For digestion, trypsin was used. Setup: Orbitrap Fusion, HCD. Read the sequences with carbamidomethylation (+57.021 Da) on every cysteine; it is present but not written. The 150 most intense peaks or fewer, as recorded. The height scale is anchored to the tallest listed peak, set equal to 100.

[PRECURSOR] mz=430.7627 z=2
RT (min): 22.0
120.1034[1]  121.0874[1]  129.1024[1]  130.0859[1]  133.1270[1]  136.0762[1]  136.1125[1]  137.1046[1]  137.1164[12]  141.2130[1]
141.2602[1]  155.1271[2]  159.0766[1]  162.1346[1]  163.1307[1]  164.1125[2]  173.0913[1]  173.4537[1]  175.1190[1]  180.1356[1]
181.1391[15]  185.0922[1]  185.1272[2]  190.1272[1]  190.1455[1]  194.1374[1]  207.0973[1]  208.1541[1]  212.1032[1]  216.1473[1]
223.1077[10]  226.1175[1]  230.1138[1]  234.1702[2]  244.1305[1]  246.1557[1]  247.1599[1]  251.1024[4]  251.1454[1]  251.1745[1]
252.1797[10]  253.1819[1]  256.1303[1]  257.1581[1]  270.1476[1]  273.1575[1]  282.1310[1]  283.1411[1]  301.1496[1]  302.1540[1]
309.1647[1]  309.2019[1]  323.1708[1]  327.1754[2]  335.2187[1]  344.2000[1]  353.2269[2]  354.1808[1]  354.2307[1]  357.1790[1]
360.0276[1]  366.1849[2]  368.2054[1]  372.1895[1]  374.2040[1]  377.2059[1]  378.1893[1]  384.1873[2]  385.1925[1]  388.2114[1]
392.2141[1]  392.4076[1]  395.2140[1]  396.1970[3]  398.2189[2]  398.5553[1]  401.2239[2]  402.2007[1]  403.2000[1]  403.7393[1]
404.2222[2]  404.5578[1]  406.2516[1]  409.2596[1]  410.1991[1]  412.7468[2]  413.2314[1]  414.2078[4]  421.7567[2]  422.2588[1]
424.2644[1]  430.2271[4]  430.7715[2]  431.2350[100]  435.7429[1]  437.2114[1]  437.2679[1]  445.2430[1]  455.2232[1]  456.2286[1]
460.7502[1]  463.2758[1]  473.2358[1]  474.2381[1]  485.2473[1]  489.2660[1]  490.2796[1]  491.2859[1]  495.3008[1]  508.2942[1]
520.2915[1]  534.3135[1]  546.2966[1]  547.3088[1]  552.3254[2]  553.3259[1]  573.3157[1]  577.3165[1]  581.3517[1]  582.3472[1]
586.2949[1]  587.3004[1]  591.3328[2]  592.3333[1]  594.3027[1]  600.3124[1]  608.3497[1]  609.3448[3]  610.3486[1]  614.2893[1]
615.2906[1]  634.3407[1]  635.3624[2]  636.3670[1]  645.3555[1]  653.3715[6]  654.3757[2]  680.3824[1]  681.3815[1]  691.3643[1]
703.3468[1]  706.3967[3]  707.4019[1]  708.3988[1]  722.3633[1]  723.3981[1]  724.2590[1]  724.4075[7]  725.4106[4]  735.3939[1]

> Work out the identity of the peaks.
155.1271  y(1)
252.1797  y(2)
353.2269  y(3)
424.2644  y(4)
495.3008  y(5)
552.3254  y(6)
653.3715  y(7)
724.4075  y(8)
208.1541  b(2)
309.2019  b(3)
508.2942  b(6)
609.3448  b(7)
706.3967  b(8)
137.1164  y(1)-H2O
234.1702  y(2)-H2O
335.2187  y(3)-H2O
406.2516  y(4)-H2O
534.3135  y(6)-H2O
635.3624  y(7)-H2O
190.1455  b(2)-H2O
591.3328  b(7)-H2O
581.3517  a(7)
421.7567  precursor-H2O^2+
212.1032  ATG-H2O internal
226.1175  AAT-H2O internal
230.1138  ATG internal
244.1305  AAT internal
301.1496  ATGA internal
253.1819  y(2) isotope
302.1540  ATGA internal isotope
354.2307  y(3) isotope
422.2588  precursor-H2O^2+ isotope
553.3259  y(6) isotope
592.3333  b(7)-H2O isotope
610.3486  b(7) isotope
636.3670  y(7)-H2O isotope
654.3757  y(7) isotope
707.4019  b(8) isotope
708.3988  b(8) 2nd isotope
725.4106  y(8) isotope

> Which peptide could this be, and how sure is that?
- K[+8.0142]ATGAATPK[+8.0142], 99%